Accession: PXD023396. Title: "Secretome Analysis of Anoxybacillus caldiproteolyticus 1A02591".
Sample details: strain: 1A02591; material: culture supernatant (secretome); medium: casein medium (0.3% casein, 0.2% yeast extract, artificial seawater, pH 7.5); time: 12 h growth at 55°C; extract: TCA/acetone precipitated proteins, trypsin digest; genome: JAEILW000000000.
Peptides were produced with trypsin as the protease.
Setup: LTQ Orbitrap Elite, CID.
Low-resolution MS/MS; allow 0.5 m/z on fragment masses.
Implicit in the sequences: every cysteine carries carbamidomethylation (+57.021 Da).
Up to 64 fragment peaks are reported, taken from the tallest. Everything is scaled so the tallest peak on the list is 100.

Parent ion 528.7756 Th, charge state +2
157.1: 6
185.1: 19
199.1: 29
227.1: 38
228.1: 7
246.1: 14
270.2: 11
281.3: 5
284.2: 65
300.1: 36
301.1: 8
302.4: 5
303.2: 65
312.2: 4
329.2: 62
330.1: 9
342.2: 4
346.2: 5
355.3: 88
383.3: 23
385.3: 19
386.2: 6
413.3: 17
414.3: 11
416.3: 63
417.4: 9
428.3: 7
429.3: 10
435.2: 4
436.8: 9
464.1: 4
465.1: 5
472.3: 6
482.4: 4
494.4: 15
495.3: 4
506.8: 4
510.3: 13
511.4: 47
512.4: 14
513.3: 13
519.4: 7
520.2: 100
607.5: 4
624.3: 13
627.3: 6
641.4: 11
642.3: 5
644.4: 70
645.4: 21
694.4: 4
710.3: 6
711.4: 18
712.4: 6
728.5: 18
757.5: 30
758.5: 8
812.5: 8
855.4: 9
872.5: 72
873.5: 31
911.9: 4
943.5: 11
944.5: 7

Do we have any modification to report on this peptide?
None.

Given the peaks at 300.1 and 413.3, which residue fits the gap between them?
Delta = 113.2; match: leucine or isoleucine (L/I) (residue mass 113.1).

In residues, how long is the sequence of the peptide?
Residue count: 10.

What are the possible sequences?
IADLNNSPGR
Estimated probability: 99%

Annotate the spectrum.
185.1 b2; 300.1 b3; 312.2 y3-NH3; 329.2 y3; 385.3 a4; 413.3 b4; 416.3 y4; 417.4 y4 isotope; 436.8 y8++; 472.3 y9++; 510.3 b5-NH3; 520.2 precursor-H2O++; 624.3 b6-NH3; 627.3 y6-NH3; 641.4 b6; 642.3 b6 isotope; 644.4 y6; 645.4 y6 isotope; 710.3 b7-H2O; 711.4 b7-NH3; 712.4 b7-NH3 isotope; 728.5 b7; 757.5 y7; 758.5 y7 isotope; 855.4 y8-NH3; 872.5 y8; 873.5 y8 isotope; 943.5 y9; 944.5 y9 isotope

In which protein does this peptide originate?
Probable cytosol aminopeptidase (pepA, A0A7V9Z7X7), residues 430 to 439.

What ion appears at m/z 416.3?
The ion observed at m/z 416.3 is y4. It represents the last 4 residues (SPGR), charge 1+.

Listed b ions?
b2, b3, b4, b6 and b7.